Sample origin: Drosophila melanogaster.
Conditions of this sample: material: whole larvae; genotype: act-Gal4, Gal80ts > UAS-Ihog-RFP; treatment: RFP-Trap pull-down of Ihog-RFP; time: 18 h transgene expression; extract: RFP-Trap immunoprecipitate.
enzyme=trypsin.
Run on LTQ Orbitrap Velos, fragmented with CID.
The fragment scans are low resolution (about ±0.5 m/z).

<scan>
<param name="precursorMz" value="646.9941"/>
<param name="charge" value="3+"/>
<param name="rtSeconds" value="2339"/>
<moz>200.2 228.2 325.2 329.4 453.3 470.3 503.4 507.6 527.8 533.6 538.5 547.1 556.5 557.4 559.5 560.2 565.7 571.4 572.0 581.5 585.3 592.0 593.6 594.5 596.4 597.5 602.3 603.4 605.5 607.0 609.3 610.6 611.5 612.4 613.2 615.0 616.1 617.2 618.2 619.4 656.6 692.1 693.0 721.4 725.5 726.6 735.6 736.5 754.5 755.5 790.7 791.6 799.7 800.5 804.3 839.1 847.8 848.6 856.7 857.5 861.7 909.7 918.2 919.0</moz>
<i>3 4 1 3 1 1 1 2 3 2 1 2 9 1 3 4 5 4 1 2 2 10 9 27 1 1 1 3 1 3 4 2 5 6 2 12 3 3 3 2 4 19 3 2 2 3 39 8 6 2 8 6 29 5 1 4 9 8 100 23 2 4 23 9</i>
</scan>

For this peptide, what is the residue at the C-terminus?
It is arginine (R).

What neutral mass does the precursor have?
(m/z − 1.00728) × 3 = 1937.960 Da.

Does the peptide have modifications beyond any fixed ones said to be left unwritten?
Modifications to report: none.

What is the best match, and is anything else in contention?
1. NLNQSAEAGSIENPGKPGR 0.99

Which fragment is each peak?
611.5 -> y6 | 556.5 -> y11^2 | 592.0 -> y12^2 | 692.1 -> y14^2 | 735.6 -> y15^2 | 799.7 -> y16^2 | 856.7 -> y17^2 | 228.2 -> b2 | 200.2 -> a2 | 847.8 -> y17-H2O^2 or y17-NH3^2

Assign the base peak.
m/z 856.7 is assigned as y17^2, that is, the last 17 residues (NQSAEAGSIENPGKPGR), charge 2+.

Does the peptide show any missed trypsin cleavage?
There are none.

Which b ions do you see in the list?
b2.